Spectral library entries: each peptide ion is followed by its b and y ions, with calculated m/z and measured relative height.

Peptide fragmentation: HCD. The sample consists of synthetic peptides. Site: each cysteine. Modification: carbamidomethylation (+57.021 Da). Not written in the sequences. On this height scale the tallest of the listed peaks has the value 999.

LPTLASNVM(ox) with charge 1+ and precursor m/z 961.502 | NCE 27
166.053 120 y1
211.144 80 b2
265.122 250 y2
312.192 330 b3
379.165 120 y3
425.276 250 b4
466.197 290 y4
496.313 619 b5
537.234 250 y5
583.345 290 b6
650.318 180 y6
697.388 559 b7
796.456 999 b8
848.418 230 y8

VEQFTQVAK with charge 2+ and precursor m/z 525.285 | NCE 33
147.113 410 y1
218.150 390 y2
229.118 729 b2
273.666 30 y5++
317.218 410 y3
357.177 180 b3
411.229 20 y7++
445.277 280 y4
504.245 30 b4
546.325 709 y5
693.393 999 y6
733.352 80 b6
821.452 949 y7
950.494 430 y8

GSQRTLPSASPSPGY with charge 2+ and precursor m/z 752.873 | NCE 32
182.081 30 y1
239.103 50 y2
336.155 999 y3
423.187 50 y4
429.220 20 b4
493.257 20 b10++
520.240 120 y5
530.268 30 b5
607.272 50 y6
643.352 160 b6
827.437 30 b8
862.394 50 y9
898.474 100 b9
985.506 260 b10
1169.591 320 b12

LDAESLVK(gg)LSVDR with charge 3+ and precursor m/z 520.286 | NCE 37
175.119 400 y1
229.118 330 b2
290.146 110 y2
300.155 80 b3
389.214 180 y3
416.238 100 y6++
429.198 30 b4
465.772 70 y7++
476.246 939 y4
516.230 80 b5
522.314 30 y8++
589.330 999 y5
629.314 50 b6
831.468 729 y6
930.537 440 y7
1043.621 130 y8
1130.653 180 y9
1259.695 20 y10

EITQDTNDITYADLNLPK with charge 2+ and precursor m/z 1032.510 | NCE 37
147.113 140 y1
243.134 210 b2
244.166 999 y2
344.182 50 b3
357.250 170 y3
471.293 160 y4
584.377 180 y5
587.267 20 b5
699.404 110 y6
770.441 100 y7
917.385 10 b8
933.504 100 y8
1034.552 160 y9
1147.636 40 y10
1262.663 20 y11
1376.706 20 y12
1477.753 10 y13

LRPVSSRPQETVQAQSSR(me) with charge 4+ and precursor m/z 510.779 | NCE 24
189.135 20 y1
246.132 30 y4++
276.167 50 y2
281.651 40 y5++
345.680 80 y6++
363.199 310 y3
384.216 10 b10+++
417.898 80 b11+++
450.921 20 b12+++
491.257 280 y4
493.607 50 b13+++
510.259 460 y9++
517.286 60 b14+++
562.294 390 y5
575.820 170 b10++
588.983 10 b16+++
626.344 609 b11++
675.878 999 b12++
690.353 180 y6
739.907 529 b13++
775.426 240 b14++
839.455 10 b15++

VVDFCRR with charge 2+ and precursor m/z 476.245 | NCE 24
175.119 90 y1
199.144 110 b2
314.171 40 b3
319.663 999 y4++
377.177 180 y5++
426.711 80 y6++
491.251 20 y3
638.319 10 y4
753.346 60 y5
777.371 70 b6

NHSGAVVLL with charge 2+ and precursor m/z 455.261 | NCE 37
132.102 280 y1
245.186 230 y2
252.109 470 b2
339.141 130 b3
396.163 100 b4
467.200 599 b5
566.268 999 b6
665.337 330 b7
778.421 20 b8